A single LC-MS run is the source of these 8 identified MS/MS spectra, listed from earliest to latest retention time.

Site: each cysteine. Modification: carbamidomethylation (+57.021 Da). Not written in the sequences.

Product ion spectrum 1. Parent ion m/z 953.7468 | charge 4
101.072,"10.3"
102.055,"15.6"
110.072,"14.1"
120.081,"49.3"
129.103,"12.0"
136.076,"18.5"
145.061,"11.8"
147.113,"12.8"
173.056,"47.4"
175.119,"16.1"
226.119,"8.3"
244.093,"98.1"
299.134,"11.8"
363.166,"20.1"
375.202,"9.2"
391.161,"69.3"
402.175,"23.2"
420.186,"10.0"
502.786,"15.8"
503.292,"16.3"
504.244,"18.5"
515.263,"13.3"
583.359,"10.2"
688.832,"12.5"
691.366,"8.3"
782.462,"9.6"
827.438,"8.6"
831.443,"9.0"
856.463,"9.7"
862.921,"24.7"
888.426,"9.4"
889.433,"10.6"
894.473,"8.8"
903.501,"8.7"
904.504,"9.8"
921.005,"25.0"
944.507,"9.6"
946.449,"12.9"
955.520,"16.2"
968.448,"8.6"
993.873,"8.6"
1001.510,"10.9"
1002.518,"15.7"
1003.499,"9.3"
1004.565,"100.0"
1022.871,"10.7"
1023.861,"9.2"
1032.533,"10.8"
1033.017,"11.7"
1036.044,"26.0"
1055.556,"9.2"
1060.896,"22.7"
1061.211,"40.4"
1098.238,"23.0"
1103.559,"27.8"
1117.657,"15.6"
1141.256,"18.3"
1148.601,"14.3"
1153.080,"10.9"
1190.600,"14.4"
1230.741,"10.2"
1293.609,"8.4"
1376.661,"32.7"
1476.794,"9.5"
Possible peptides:
* [+43.0058]-EAFLQNSSVLDRLPQPAESSTHMLLPGPLHSLQR 0.90
Modifications: carbamylation on the N-terminus
Molecular formula: C166H267N49O52S
Precursor mass error: +2.8 ppm
Explained intensity: 57%
Bond coverage: 14 of 33
Peak annotations: immonium Q = 101.072, immonium E = 102.055, immonium H = 110.072, immonium F = 120.081, a1+ = 145.061, b1+ = 173.056, y1+ = 175.119, int PQ = 226.119, b2+ = 244.093, a3+ = 363.166, b3+ = 391.161, y9++ = 502.786, y4+ = 503.292, b4+ = 504.244, b15-NH3++ = 862.921, y27+++ = 993.873, y9+ = 1004.565, y28+++ = 1022.871, y19++ = 1036.044, y29+++ = 1060.896, y30+++ = 1103.559, y10+ = 1117.657, y31+++ = 1141.256, y21++ = 1148.601, y11+ = 1230.741

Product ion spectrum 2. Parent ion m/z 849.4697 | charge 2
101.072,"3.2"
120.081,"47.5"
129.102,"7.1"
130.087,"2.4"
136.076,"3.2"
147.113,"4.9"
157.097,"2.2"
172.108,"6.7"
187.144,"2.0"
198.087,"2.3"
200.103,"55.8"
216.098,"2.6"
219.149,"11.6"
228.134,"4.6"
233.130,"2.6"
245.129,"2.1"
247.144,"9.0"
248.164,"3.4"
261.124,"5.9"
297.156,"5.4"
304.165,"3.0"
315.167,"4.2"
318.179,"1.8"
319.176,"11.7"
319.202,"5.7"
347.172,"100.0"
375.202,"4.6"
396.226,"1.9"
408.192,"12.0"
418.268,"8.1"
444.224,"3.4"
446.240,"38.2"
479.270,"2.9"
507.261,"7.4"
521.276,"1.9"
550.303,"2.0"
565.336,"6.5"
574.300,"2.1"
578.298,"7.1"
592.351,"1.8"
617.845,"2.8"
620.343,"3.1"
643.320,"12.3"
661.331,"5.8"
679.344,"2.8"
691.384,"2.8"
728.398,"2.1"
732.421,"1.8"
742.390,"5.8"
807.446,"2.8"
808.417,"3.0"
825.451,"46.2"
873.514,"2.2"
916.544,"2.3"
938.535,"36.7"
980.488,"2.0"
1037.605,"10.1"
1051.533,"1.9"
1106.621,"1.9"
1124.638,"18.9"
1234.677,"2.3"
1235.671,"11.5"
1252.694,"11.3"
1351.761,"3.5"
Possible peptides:
* [+43.0058]-GVFVQSVLPYFVATK 0.99
Modifications: carbamylation on the N-terminus
Molecular formula: C82H124N18O21
Precursor mass error: +3.5 ppm
Explained intensity: 93%
Bond coverage: 12 of 14
Peak annotations: immonium Q = 101.072, immonium F = 120.081, y1-H2O+ = 129.102, y1-NH3+ = 130.087, immonium Y = 136.076, y1+ = 147.113, a2+ = 172.108, int QS-H2O = 198.087, b2+ = 200.103, int QS = 216.098, int VF-CO = 219.149, int VQ = 228.134, int PY-CO = 233.130, int VF = 247.144, y2+ = 248.164, int PY = 261.124, int VQS-H2O = 297.156, int VQS = 315.167, int FVA = 318.179, a3+ = 319.176, b3+ = 347.172, int FVQ = 375.202, int PYF = 408.192, y4+ = 418.268, b4+ = 446.240, int PYFV = 507.261, int LPYF = 521.276, y5+ = 565.336, b5+ = 574.300, int PYFVA = 578.298, y11-H2O++ = 617.845, b6-H2O+ = 643.320, b6+ = 661.331, int PYFVAT = 679.344, y6+ = 728.398, b7-H2O+ = 742.390, y7-H2O+ = 807.446, y7-NH3+ = 808.417, y7+ = 825.451, y8+ = 938.535, y9+ = 1037.605, y10-H2O+ = 1106.621, y10+ = 1124.638, y11-H2O+ = 1234.677, y11-NH3+ = 1235.671, y11+ = 1252.694, y12+ = 1351.761

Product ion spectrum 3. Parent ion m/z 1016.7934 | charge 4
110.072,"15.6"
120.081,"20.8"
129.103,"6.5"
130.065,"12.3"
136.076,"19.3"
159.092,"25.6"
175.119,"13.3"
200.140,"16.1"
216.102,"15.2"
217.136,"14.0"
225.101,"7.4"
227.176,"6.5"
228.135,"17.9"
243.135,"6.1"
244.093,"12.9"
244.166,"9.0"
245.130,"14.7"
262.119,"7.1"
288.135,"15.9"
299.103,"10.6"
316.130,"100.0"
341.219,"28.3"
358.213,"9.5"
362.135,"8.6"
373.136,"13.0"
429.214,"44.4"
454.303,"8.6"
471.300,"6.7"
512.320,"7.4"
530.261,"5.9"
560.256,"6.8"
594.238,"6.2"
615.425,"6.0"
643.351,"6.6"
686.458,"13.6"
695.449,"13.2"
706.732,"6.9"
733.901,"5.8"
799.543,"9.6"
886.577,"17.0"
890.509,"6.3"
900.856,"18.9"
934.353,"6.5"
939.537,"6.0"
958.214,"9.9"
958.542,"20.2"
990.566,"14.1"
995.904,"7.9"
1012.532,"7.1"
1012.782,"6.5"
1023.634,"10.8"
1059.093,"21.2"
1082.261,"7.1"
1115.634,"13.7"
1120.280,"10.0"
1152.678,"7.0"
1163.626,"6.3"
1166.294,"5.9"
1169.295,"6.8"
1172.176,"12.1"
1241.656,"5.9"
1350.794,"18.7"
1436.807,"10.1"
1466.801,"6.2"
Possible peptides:
* WEIMFNEELGDPFIIIHSISLLNAEEHSIATLLLR 0.99
Modifications: none
Molecular formula: C187H291N45O54S
Precursor mass error: +7.8 ppm
Explained intensity: 76%
Bond coverage: 19 of 34
Peak annotations: immonium H = 110.072, immonium F = 120.081, immonium W = 159.092, y1+ = 175.119, int LN-CO = 200.140, int IM-CO = 217.136, int HS = 225.101, int II = 227.176, int LN = 228.135, int EI = 243.135, int NE = 244.093, int IM = 245.130, int FN = 262.119, a2+ = 288.135, b2+ = 316.130, int LLN = 341.219, int PFI = 358.213, int NEE = 373.136, b3+ = 429.214, int PFII = 471.300, y9++ = 512.320, b4+ = 560.256, y5+ = 615.425, y6+ = 686.458, y13++ = 733.901, y7+ = 799.543, y8+ = 886.577, y16++ = 890.509, y24+++ = 900.856, y26+++ = 958.214, y26+++ isotope = 958.542, y18++ = 990.566, y27+++ = 995.904, parent-NH3++++ = 1012.532, parent-NH3++++ isotope = 1012.782, y9+ = 1023.634, y19++ = 1059.093, y20++ = 1115.634, y10+ = 1152.678, y21++ = 1172.176, y26++ = 1436.807, y13+ = 1466.801

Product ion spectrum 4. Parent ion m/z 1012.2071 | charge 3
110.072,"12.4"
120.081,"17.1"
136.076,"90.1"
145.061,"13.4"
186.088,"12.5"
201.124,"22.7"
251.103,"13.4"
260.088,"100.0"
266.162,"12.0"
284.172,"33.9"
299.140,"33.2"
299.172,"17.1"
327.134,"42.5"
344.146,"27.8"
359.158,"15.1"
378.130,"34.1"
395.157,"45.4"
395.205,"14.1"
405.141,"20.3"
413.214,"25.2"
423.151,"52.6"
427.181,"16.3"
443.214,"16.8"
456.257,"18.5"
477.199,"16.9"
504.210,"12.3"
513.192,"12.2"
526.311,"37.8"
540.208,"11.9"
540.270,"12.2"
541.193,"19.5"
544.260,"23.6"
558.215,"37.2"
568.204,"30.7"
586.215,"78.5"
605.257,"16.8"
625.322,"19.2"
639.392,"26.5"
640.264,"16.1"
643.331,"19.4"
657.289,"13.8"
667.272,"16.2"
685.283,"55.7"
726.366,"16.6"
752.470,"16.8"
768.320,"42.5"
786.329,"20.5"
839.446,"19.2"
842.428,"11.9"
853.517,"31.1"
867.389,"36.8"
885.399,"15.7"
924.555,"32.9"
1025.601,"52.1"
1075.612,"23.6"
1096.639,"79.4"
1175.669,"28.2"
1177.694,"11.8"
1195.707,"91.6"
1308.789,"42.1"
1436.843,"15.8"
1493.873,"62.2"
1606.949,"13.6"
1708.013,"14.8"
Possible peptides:
* SGDYYVTVVEDVTLGQIVATATLIIEHK 0.99
Modifications: none
Molecular formula: C137H220N32O45
Precursor mass error: +2.8 ppm
Explained intensity: 76%
Bond coverage: 20 of 27
Peak annotations: immonium H = 110.072, immonium Y = 136.076, b2+ = 145.061, int GQ = 186.088, int VT = 201.124, b3+ = 260.088, y2-H2O+ = 266.162, y2+ = 284.172, int YY-CO = 299.140, int LGQ = 299.172, int YY = 327.134, int VED = 344.146, a4+ = 395.157, y3-H2O+ = 395.205, b4-H2O+ = 405.141, y3+ = 413.214, b4+ = 423.151, int VVED = 443.214, b5-H2O+ = 568.204, b5+ = 586.215, a6+ = 657.289, b6-H2O+ = 667.272, b6+ = 685.283, y6+ = 752.470, b7-H2O+ = 768.320, b7+ = 786.329, y7+ = 853.517, b8-H2O+ = 867.389, b8+ = 885.399, y8+ = 924.555, y9+ = 1025.601, y20++ = 1075.612, y10+ = 1096.639, y22++ = 1175.669, y11-H2O+ = 1177.694, y11+ = 1195.707, y12+ = 1308.789, y13+ = 1436.843, y14+ = 1493.873, y15+ = 1606.949, y16+ = 1708.013

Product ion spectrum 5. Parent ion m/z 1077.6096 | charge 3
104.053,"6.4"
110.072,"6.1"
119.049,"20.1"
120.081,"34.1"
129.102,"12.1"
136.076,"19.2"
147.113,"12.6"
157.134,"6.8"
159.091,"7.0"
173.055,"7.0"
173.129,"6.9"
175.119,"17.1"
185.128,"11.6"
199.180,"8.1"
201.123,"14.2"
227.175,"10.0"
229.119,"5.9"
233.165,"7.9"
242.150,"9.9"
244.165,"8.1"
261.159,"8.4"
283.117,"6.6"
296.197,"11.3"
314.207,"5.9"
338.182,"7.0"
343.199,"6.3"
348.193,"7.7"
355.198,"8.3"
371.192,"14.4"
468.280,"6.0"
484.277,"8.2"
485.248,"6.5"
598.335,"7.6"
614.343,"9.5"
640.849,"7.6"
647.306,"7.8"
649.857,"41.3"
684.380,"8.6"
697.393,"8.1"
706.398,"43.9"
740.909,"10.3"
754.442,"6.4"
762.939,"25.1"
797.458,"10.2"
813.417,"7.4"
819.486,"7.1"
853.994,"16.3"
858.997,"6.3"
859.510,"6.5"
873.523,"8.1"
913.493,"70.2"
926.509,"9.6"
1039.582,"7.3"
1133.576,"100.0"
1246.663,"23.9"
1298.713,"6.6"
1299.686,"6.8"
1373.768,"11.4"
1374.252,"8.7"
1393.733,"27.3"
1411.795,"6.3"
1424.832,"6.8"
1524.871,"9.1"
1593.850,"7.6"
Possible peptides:
* LATSLGASEQALRLIISIFLGYPFALFYR 0.99
Modifications: none
Molecular formula: C155H240N36O39
Precursor mass error: +5.1 ppm
Explained intensity: 72%
Bond coverage: 13 of 28
Peak annotations: immonium F = 120.081, immonium Y = 136.076, a2+ = 157.134, int SL-CO = 173.129, y1+ = 175.119, b2+ = 185.128, int LI-CO = 199.180, int SL = 201.123, int LI = 227.175, int IF-CO = 233.165, int LGA = 242.150, int IF = 261.159, int IIS-H2O = 296.197, int IIS = 314.207, y2+ = 338.182, int SIF = 348.193, b4-H2O+ = 355.198, b5-H2O+ = 468.280, y3+ = 485.248, y4+ = 598.335, b13-H2O++ = 640.849, b13++ = 649.857, b14-H2O++ = 697.393, b14++ = 706.398, b15++ = 762.939, b16++ = 819.486, b17-H2O++ = 853.994, y7+ = 913.493, y9+ = 1133.576, y10+ = 1246.663, b13+ = 1298.713, b26++ = 1373.768, y11+ = 1393.733, b14+ = 1411.795, b15+ = 1524.871, y13+ = 1593.850

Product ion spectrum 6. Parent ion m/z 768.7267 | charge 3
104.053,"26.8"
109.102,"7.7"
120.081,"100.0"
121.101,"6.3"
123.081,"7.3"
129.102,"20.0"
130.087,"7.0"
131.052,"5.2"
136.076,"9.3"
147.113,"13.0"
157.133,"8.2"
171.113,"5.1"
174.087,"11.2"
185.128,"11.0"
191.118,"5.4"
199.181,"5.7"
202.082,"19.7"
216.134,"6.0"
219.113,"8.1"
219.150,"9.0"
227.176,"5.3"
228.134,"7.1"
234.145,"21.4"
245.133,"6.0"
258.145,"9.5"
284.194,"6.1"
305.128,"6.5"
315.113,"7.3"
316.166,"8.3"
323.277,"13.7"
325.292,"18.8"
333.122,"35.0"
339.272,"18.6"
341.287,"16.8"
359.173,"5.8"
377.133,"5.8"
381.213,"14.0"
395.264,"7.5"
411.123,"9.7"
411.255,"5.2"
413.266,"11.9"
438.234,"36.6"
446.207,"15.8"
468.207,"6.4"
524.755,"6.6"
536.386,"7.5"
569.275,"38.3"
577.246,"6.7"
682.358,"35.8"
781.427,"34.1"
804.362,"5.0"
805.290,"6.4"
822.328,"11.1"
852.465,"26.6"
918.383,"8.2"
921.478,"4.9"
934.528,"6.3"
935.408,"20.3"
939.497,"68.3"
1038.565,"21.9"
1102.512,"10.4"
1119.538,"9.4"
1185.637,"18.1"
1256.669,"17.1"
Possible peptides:
* NSMLMMNLLAFVSAVLMGFSK 0.99
Modifications: none
Molecular formula: C103H170N24O27S4
Precursor mass error: +1.4 ppm
Explained intensity: 80%
Bond coverage: 18 of 20
Peak annotations: immonium M = 104.053, immonium F = 120.081, y1-H2O+ = 129.102, y1-NH3+ = 130.087, y1+ = 147.113, int LA-CO = 157.133, int AV = 171.113, a2+ = 174.087, int LA = 185.128, int AF-CO = 191.118, int LL-CO = 199.181, b2+ = 202.082, y2-H2O+ = 216.134, int AF = 219.113, int LL = 227.176, int NL = 228.134, y2+ = 234.145, int ML = 245.133, int VSA = 258.145, int AVL = 284.194, a3+ = 305.128, b3-H2O+ = 315.113, b3+ = 333.122, int MNL = 359.173, int MMN = 377.133, y3+ = 381.213, y4+ = 438.234, b4+ = 446.207, y5+ = 569.275, b5+ = 577.246, y6+ = 682.358, y7+ = 781.427, b7+ = 822.328, y8+ = 852.465, b8-NH3+ = 918.383, y9-H2O+ = 921.478, b8+ = 935.408, y9+ = 939.497, y10+ = 1038.565, b10-NH3+ = 1102.512, b10+ = 1119.538, y11+ = 1185.637, y12+ = 1256.669

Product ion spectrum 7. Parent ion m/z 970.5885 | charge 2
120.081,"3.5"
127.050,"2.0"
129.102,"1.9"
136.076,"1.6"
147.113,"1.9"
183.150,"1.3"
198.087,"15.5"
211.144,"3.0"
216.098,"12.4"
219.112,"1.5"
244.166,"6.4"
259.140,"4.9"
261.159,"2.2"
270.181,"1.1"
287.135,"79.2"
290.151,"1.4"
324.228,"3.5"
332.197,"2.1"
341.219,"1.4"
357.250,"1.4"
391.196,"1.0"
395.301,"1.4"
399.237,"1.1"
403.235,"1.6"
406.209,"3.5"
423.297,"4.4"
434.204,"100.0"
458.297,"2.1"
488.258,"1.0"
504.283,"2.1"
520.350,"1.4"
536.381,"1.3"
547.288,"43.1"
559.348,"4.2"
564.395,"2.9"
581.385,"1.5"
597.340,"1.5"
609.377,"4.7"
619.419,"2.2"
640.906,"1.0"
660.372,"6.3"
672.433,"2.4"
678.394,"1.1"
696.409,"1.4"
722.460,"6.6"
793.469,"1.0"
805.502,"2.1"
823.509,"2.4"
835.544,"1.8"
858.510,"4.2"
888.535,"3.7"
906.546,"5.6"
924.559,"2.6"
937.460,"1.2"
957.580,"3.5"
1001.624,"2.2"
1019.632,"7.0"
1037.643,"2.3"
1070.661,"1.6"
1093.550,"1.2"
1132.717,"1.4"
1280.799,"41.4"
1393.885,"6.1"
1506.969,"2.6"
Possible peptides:
* [+43.0058]-TAAFLIPLLVWITTLPK 0.99
Modifications: carbamylation on the N-terminus
Molecular formula: C96H154N20O22
Precursor mass error: +4.0 ppm
Explained intensity: 86%
Bond coverage: 14 of 16
Peak annotations: immonium F = 120.081, y1-H2O+ = 129.102, y1+ = 147.113, int IP-CO = 183.150, b2-H2O+ = 198.087, int IP = 211.144, b2+ = 216.098, int AF = 219.112, y2+ = 244.166, a3+ = 259.140, int FL = 261.159, b3+ = 287.135, int AAF = 290.151, int LIP = 324.228, int AFL = 332.197, y3+ = 357.250, int LVW = 399.237, int AAFL = 403.235, a4+ = 406.209, int PLLV = 423.297, b4+ = 434.204, y4+ = 458.297, b5+ = 547.288, y5+ = 559.348, int PLLVW = 609.377, y11++ = 640.906, b6+ = 660.372, y6+ = 672.433, int PLLVWI = 722.460, y7+ = 858.510, y8+ = 957.580, y9+ = 1070.661, y11+ = 1280.799, y12+ = 1393.885, y13+ = 1506.969

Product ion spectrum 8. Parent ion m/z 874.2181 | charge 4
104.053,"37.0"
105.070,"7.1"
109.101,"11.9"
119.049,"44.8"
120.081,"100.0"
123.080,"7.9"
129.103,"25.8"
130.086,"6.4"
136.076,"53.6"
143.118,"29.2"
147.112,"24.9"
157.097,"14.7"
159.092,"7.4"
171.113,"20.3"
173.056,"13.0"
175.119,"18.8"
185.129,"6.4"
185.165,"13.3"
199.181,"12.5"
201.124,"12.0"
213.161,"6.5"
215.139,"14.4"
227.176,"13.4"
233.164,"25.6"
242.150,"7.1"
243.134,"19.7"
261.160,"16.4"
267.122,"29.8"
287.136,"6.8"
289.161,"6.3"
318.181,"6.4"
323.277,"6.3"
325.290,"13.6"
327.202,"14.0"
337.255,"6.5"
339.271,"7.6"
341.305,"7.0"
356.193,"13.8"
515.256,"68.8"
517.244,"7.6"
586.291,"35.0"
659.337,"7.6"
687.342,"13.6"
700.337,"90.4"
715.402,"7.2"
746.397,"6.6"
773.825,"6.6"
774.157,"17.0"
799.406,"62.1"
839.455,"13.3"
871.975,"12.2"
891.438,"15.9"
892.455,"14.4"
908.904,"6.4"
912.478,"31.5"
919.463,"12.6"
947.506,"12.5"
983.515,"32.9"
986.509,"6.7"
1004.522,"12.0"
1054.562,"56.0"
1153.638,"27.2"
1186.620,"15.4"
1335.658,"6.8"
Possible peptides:
* AVSGAMGLGFLLSMLFFIEQNLVAALVNAPENR at M+1 0.90
Modifications: none
Molecular formula: C159H254N40O44S2
Explained intensity: 68%
Bond coverage: 15 of 32
Peak annotations: immonium M = 104.053, immonium F = 120.081, a2+ = 143.118, b2+ = 171.113, y1+ = 175.119, int AL = 185.129, int LV-CO = 185.165, int LL-CO = 199.181, int LS = 201.124, int LV = 213.161, int IE-CO = 215.139, int LL = 227.176, int FL-CO = 233.164, int VAA = 242.150, int IE = 243.134, int FL = 261.160, y2+ = 289.161, int LGF = 318.181, int NLV = 327.202, int QNL = 356.193, y4+ = 515.256, b6+ = 517.244, y5+ = 586.291, b8+ = 687.342, y6+ = 700.337, y14-NH3++ = 746.397, y7+ = 799.406, b10+ = 891.438, y8+ = 912.478, y9+ = 983.515, b11-H2O+ = 986.509, b11+ = 1004.522, y10+ = 1054.562, y11+ = 1153.638, b13-H2O+ = 1186.620

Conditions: Species sampled: Homo sapiens. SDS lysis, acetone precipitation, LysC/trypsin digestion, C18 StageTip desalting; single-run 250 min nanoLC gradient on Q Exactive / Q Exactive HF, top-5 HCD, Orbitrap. The sample: material: cell line; strain: SNU119. Cleaved with trypsin. MS/MS fragmentation: HCD.